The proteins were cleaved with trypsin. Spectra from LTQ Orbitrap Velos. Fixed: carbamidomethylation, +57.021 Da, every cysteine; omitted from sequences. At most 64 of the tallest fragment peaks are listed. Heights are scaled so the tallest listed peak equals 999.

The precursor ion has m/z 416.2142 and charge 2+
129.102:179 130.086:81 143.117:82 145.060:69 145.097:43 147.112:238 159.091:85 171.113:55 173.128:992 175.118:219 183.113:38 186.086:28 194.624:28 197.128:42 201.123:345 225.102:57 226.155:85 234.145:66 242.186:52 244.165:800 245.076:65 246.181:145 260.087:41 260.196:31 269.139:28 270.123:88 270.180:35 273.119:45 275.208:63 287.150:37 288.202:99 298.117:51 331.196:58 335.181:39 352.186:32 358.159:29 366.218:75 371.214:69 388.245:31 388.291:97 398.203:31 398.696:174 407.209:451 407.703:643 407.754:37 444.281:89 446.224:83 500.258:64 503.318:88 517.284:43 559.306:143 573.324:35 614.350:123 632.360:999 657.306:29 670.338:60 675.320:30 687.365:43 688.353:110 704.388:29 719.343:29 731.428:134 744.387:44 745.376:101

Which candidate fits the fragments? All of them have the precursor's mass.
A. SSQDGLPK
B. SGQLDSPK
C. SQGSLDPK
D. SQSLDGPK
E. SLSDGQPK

B
Matched ions (b and y): 3 for A, 9 for B, 5 for C, 3 for D and 4 for E.

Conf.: very strong
Fragment ions:
ion	m/z
y1	147.112
y2	244.165
y3	331.196
y4	446.224
y5	559.306
y6	687.365
y7	744.387
b2	145.060
b3	273.119
y1-H2O	129.102
y1-NH3	130.086
y2-H2O	226.155
y6-NH3	670.338
y6-H2O^2+	335.181
prec-H2O^2+	407.209
prec-NH3^2+	407.703